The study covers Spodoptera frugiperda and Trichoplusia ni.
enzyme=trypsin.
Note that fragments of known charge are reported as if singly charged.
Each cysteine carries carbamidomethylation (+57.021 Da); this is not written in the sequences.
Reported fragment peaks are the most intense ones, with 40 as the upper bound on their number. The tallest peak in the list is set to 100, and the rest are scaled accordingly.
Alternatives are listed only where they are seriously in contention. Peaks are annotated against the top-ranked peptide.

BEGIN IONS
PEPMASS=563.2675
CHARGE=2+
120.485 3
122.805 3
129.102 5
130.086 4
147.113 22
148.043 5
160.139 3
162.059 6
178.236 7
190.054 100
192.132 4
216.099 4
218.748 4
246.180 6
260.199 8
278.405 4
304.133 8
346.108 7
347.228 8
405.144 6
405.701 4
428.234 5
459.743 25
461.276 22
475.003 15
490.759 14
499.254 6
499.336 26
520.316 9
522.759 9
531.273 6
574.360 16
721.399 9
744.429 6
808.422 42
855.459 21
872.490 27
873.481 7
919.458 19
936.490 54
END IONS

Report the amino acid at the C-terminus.
Lysine, K.

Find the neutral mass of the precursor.
First m/z − 1.00728, then × 2: 1124.520 Da.

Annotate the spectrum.
129.102 (y(1)-H2O) | 130.086 (y(1)-NH3) | 147.113 (y(1)) | 162.059 (a(1)) | 190.054 (b(1)) | 216.099 (int QS) | 246.180 (y(2)) | 347.228 (y(3)) | 405.144 (b(3)) | 459.743 (y(8)-H2O++) | 461.276 (y(4)) | 531.273 (parent-CH4SO++) | 574.360 (y(5)) | 721.399 (y(6)) | 744.429 (y(7)-CH4SO) | 808.422 (y(7)) | 872.490 (y(8)-CH4SO) | 919.458 (y(8)-NH3) | 936.490 (y(8))

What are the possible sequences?
[+42.0106]-M[+15.9949]QSM[+15.9949]INTVK, probability 99%

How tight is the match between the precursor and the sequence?
The theoretical value, m/z 563.2676, yields a relative error of -0.1 ppm.

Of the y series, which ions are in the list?
y1, y2, y3, y4, y5, y6, y7 and y8.

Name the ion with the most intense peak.
The peak at m/z 190.054 is assigned to b(1), which represents the first residue (M), charge 1+.